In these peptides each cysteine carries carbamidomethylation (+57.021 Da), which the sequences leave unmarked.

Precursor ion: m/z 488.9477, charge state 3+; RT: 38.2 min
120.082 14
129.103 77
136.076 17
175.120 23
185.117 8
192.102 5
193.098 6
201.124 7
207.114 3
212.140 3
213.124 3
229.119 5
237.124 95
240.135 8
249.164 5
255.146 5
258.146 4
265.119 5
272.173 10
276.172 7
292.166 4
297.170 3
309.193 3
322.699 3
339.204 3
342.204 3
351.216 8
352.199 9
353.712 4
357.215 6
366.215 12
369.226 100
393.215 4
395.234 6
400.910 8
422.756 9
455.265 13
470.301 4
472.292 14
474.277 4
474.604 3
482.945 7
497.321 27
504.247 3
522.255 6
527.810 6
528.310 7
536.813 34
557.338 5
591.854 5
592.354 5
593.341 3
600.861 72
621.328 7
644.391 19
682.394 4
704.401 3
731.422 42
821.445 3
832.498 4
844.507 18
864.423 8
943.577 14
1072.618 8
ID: TYKEVLSFKPPR
How sure: secure, 99%
Could also be: -
Mods: none
Elemental formula: C69H109N17O18
Theoretical neutral mass: 1463.8136 Da
Precursor error: +5.2 ppm
Explained intensity: 83%
Backbone bonds with an ion: 11 of 11
Source protein: Mitogen-activated protein kinase 12 (MAPK12, P53778)
Observed mass: 1463.821 Da
Ions assigned:
120.082 14 Imm-F
129.103 77 unassigned
136.076 17 Imm-Y
175.120 23 y1+
185.117 8 y3++
192.102 5 unassigned
193.098 6 unassigned
201.124 7 LS internal
207.114 3 unassigned
212.140 3 unassigned
213.124 3 unassigned
229.119 5 EV internal
237.124 95 a2+
240.135 8 KE-H2O internal
249.164 5 y4++
255.146 5 y2-NH3+
258.146 4 KE internal
265.119 5 b2+
272.173 10 y2+
276.172 7 FK internal
292.166 4 YK internal
297.170 3 unassigned
309.193 3 unassigned
322.699 3 y5++
339.204 3 KEV-H2O internal
342.204 3 EVL internal
351.216 8 y3-H2O+
352.199 9 y3-NH3+
353.712 4 unassigned
357.215 6 KEV internal
366.215 12 y6++
369.226 100 y3+
393.215 4 b3+
395.234 6 unassigned
400.910 8 y10+++
422.756 9 y7++
455.265 13 y11+++
470.301 4 KEVL internal
472.292 14 y8++
474.277 4 unassigned
474.604 3 unassigned
482.945 7 parent-H2O+++
497.321 27 y4+
504.247 3 b4-H2O+
522.255 6 b4+
527.810 6 y9-H2O++
528.310 7 y9-H2O++ isotope
536.813 34 y9++
557.338 5 unassigned
591.854 5 y10-H2O++
592.354 5 y10-NH3++
593.341 3 unassigned
600.861 72 y10++
621.328 7 b5+
644.391 19 y5+
682.394 4 y11++
704.401 3 unassigned
731.422 42 y6+
821.445 3 b7+
832.498 4 unassigned
844.507 18 y7+
864.423 8 unassigned
943.577 14 y8+
1072.618 8 y9+

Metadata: The material is from Homo sapiens. For these spectra the fragmentation method was HCD.